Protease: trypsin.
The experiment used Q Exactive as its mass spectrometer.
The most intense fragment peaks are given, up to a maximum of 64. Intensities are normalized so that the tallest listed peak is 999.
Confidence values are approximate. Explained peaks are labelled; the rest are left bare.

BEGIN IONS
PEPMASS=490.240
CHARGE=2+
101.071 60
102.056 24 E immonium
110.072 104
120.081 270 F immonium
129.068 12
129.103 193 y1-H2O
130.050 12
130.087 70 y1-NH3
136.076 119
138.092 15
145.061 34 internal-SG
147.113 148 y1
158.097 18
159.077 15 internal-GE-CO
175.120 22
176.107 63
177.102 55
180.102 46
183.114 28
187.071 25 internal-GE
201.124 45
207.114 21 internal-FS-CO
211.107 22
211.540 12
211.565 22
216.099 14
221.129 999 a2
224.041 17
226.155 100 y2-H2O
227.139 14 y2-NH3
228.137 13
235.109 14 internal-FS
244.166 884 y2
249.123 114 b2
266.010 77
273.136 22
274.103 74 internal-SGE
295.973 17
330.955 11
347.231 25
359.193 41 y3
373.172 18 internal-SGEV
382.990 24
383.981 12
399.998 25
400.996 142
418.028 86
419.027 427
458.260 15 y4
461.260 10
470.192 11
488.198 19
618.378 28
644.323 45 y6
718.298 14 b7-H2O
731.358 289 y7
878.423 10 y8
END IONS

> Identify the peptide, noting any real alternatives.
TFSGEVDPK 0.99

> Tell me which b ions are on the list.
b2.

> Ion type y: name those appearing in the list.
y1, y2, y3, y4, y6, y7 and y8.